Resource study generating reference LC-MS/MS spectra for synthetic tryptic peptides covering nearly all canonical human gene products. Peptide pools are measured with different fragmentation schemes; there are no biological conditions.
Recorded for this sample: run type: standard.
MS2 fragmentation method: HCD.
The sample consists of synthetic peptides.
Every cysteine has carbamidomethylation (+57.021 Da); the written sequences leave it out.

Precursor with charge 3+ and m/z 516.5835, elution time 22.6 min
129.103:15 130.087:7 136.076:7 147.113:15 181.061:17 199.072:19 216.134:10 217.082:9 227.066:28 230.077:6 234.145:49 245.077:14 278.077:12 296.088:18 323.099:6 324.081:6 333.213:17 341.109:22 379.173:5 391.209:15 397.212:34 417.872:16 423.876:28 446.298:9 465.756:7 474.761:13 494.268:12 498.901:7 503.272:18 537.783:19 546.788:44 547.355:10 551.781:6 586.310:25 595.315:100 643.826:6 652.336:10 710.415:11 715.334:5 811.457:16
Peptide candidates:
#1 EDNPSGHTYTLVSK (confidence 99%)
Modifications: none | Molecular formula: C66H102N18O25 | Theoretical neutral mass: 1546.7264 Da | Cleavages seen: 11 of 13 | Neutral mass: 1546.729 Da | Residues the ladder does not order: E1-D2, Y9-T10
Labelled peaks: y_1-H2O (129.10), y_1-NH3 (130.09), immonium Y (136.08), y_1 (147.11), y_2-H2O (216.13), a_2 (217.08), b_2-H2O (227.07), DN internal (230.08), y_2 (234.15), b_2 (245.08), y_3 (333.21), b_3-H2O (341.11), PSGH internal (379.17), y_11³⁺ (397.21), y_4 (446.30), y_8-H2O²⁺ (465.76), y_8²⁺ (474.76), y_9-H2O²⁺ (494.27), y_9²⁺ (503.27), y_10-H2O²⁺ (537.78), y_10²⁺ (546.79), y_11-H2O²⁺ (586.31), y_11²⁺ (595.32), y_12-NH3²⁺ (643.83), y_12²⁺ (652.34), y_6 (710.42), y_7 (811.46)